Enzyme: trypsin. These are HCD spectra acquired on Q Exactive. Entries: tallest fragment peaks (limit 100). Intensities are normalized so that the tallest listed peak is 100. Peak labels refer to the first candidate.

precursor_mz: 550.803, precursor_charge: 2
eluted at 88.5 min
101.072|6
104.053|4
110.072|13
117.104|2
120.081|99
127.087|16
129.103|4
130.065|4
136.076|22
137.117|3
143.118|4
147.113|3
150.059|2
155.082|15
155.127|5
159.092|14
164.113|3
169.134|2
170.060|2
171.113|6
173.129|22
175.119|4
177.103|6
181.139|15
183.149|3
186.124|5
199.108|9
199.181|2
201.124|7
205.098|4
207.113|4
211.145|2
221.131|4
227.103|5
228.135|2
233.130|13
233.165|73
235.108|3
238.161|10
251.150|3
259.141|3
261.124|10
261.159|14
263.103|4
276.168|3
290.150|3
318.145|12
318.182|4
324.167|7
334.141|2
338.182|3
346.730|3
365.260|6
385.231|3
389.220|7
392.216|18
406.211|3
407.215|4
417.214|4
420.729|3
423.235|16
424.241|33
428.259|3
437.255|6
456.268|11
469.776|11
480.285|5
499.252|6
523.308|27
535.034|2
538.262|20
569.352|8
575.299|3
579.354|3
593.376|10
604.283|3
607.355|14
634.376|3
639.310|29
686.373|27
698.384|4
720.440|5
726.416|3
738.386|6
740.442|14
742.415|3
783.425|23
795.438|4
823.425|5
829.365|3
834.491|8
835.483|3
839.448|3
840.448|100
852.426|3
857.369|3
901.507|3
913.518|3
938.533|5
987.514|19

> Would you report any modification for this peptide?
Yes. To report: a heavy SILAC label on R9.

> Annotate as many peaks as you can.
840.45 y7; 120.08 imm F; 233.17 a2; 424.24 y3; 523.31 y4; 686.37 y5; 783.43 y6; 136.08 imm Y; 987.51 y8; 392.22 y6++; 127.09 internal GP-CO; 155.08 internal GP; 181.14 y1; 159.09 imm W; 261.16 b2; 233.13 internal PY-CO; 318.15 internal GPY; 238.16 y2; 261.12 internal PY; 177.10 internal FG-CO; 823.43 y7-NH3; 407.22 y3-NH3; 318.18 b3; 205.10 internal FG; 417.21 internal GPYV; 420.73 y7++; 164.11 y1-NH3

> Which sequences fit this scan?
{"LFGPYVWGR(+6.02)": 0.99}

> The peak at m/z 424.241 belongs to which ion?
What appears at m/z 424.241 is y3, namely the last 3 residues (WGR), charge 1+.

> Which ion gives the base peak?
The peak at m/z 840.448 is y7: the last 7 residues (GPYVWGR), charge 1+.